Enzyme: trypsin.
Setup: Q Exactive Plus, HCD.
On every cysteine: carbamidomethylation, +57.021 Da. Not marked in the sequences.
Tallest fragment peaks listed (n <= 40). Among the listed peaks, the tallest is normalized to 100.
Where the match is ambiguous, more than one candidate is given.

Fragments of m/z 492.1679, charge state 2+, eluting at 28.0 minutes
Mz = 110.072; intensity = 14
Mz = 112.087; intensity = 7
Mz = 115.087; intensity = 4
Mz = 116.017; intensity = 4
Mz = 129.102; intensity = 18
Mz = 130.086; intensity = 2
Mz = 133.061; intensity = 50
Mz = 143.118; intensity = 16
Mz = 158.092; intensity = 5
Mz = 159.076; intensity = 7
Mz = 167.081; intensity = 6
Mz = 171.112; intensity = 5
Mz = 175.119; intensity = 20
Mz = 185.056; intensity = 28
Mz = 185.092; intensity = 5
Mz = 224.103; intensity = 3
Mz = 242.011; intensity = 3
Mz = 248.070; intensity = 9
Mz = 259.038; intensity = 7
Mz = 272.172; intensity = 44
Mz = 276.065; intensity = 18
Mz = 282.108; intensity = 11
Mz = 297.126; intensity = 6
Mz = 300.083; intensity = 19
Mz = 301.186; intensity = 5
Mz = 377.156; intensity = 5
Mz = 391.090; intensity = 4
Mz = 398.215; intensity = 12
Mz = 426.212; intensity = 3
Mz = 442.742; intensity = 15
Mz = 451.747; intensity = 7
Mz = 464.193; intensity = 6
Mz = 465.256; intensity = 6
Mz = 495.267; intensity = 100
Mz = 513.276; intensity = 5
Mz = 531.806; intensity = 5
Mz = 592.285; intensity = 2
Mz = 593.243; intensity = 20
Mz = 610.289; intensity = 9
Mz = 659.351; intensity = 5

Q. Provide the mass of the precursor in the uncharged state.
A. Neutral mass: 982.321 Da; formula: (m/z − 1.00728) × 2.

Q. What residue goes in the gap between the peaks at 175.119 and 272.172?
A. A difference of 97.053 is observed; it matches proline (P), residue mass 97.053.

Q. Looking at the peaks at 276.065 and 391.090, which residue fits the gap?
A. gap=115.025; residue=aspartate (D); residue mass=115.027

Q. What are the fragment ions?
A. 175.12 [y1 +R] | 272.17 [y2 +P] | 593.24 [y5 +PGS(ph)] | 297.13 [y5^2+] | 276.07 [b2 +DC] | 391.09 [b3 +D] | 158.09 [y1-17] | 398.22 [y4-98] | 495.27 [y5-98] | 610.29 [y6-98] | 248.07 [a2] | 112.09 [imm(R-17)]

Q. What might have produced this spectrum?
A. DCDPGS(ph)PR, probability 99%

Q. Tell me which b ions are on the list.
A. b2 and b3.

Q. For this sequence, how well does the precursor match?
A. Using the theoretical m/z of 492.1681, one obtains an error of -0.3 ppm.

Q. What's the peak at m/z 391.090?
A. m/z 391.090 is assigned as b3, that is, the first 3 residues (DCD), charge 1+.

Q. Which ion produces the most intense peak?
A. At m/z 495.267: y5-98, corresponding to the last 5 residues (PGSPR), charge 1+ after loss of phosphoric acid.